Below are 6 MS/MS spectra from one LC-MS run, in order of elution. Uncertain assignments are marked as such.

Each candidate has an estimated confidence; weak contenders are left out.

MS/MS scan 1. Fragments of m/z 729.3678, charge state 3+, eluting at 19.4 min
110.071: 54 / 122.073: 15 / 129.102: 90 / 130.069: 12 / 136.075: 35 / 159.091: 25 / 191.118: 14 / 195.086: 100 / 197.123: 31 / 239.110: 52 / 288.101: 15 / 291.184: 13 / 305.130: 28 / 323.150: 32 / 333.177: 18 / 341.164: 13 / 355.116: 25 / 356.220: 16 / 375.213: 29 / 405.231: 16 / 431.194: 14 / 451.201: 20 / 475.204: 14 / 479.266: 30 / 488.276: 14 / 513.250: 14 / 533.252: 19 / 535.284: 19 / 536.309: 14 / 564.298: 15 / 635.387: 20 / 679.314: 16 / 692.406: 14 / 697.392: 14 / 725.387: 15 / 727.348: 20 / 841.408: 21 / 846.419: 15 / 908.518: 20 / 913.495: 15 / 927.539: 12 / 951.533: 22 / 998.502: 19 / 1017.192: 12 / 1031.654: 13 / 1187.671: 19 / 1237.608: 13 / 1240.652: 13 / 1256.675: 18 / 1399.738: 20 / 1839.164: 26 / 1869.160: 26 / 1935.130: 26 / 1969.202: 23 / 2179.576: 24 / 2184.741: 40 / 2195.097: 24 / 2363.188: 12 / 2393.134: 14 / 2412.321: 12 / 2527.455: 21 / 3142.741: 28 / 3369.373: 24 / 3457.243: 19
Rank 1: unknown
Measured neutral mass: 2185.082 Da

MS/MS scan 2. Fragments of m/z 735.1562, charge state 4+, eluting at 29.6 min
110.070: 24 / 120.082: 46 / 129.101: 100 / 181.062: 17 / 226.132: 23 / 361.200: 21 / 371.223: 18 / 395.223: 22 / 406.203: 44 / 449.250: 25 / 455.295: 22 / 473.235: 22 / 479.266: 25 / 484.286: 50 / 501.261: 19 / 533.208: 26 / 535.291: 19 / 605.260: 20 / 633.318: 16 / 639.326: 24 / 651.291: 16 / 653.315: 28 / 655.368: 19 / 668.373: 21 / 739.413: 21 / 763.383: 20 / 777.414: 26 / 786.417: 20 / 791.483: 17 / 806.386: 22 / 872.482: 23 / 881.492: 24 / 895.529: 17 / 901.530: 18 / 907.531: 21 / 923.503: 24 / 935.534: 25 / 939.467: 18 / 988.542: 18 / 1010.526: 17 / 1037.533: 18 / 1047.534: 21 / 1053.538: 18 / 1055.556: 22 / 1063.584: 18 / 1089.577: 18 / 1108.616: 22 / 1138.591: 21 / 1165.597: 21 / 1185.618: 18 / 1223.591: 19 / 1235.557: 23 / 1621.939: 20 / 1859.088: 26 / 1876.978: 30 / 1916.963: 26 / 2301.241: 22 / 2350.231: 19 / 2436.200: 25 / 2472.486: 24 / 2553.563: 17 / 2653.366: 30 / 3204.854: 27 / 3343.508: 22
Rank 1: unassigned
Measured neutral mass: 2936.596 Da

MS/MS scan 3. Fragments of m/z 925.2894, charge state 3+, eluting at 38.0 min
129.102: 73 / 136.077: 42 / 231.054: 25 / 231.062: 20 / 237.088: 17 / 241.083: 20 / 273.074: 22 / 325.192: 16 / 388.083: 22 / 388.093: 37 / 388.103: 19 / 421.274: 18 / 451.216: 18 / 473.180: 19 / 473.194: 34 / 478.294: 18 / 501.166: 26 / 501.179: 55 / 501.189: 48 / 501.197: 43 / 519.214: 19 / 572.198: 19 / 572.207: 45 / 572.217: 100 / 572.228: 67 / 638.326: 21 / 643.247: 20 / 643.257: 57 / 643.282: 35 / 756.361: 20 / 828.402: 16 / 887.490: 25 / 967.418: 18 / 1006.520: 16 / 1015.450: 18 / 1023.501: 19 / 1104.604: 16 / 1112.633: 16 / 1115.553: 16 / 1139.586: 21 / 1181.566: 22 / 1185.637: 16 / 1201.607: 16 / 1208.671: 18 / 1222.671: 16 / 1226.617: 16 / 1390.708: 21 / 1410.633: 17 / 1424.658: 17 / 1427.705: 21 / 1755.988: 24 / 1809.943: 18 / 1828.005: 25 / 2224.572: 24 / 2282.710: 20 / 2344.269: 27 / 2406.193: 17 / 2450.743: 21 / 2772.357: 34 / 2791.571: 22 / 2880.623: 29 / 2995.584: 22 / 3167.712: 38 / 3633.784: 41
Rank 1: unidentified
Measured neutral mass: 2772.846 Da

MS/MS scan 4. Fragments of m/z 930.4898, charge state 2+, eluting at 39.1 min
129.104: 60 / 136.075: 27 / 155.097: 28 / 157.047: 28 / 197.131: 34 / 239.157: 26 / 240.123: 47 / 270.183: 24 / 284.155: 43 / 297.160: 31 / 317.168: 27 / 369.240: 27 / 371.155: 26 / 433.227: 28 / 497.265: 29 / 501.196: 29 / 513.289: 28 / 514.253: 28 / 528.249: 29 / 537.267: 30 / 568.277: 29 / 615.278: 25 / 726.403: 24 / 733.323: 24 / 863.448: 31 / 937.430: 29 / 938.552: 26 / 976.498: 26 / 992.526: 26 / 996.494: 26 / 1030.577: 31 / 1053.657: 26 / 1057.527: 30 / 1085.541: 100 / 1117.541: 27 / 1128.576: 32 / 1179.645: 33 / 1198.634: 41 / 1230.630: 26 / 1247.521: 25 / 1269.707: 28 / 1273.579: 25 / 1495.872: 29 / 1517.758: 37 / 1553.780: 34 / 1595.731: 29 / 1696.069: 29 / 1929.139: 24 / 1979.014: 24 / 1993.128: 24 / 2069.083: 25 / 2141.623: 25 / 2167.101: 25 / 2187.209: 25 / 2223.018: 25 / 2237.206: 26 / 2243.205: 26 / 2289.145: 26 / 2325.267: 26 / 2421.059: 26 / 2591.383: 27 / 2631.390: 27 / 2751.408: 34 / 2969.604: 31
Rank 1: unidentified
Measured neutral mass: 1858.965 Da

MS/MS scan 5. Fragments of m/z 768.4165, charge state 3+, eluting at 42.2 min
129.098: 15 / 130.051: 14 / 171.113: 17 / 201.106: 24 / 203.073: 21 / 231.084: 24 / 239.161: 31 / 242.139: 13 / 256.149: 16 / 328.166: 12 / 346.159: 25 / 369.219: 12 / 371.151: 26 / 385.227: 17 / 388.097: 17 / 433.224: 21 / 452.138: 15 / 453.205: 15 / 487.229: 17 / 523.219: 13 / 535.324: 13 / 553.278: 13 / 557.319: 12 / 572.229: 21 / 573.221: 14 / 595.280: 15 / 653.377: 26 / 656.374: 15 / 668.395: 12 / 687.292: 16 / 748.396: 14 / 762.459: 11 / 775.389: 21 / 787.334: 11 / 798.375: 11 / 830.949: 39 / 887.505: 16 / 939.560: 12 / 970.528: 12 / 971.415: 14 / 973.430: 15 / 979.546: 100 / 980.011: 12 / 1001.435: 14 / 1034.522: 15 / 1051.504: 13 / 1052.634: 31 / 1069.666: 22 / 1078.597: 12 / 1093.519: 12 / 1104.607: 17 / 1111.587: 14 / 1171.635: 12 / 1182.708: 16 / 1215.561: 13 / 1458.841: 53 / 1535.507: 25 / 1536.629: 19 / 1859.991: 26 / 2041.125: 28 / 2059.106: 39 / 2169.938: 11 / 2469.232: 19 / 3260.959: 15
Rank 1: FPTPSISDFEIPTSNIRRII [highly likely, 90%]
Mods: none | Measured neutral mass: 2302.228 Da
Annotated peaks: 328.17 (b3-H2O); 535.32 (y9++); 656.37 (y11++); 830.95 (y14++); 887.51 (y15++); 970.53 (y17-H2O++); 979.55 (y17++); 1052.63 (y9-NH3); 1069.67 (y9); 1078.60 (y19++); 1182.71 (y10); 1458.84 (y12); 2041.13 (b18-H2O); 2059.11 (b18)

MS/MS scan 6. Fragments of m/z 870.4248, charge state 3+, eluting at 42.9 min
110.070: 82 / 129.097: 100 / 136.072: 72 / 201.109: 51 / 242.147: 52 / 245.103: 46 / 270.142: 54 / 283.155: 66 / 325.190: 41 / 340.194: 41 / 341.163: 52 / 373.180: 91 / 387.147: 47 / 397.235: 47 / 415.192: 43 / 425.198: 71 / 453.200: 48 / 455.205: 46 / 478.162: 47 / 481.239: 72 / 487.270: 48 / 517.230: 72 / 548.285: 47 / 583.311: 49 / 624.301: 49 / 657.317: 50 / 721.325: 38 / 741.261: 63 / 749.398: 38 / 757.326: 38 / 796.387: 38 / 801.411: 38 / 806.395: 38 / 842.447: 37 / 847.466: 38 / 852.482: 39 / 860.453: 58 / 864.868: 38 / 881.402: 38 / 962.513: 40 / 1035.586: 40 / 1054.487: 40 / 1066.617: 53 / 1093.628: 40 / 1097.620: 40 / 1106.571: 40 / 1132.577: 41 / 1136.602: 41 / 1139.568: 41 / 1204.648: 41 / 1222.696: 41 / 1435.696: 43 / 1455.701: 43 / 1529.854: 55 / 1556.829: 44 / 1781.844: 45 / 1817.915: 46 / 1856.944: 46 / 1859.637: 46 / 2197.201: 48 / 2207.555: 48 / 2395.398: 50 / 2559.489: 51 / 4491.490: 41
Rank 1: unidentified
Measured neutral mass: 2608.253 Da

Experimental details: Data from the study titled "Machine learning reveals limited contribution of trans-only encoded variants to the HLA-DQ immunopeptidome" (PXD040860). Source species: Homo sapiens. Recorded for this sample: run type: fraction series; strain: IHW09052; material: HLA-homozygous B lymphoblastoid cells; medium: RPMI with 15% fetal bovine serum and sodium pyruvate; extract: HLA-DQ-bound peptides (SPVL3 antibody affinity eluate); fraction: RP-HPLC fraction 26. The peptides went into the measurement without being digested by a protease. Measurements were performed with TripleTOF 5600 as the instrument.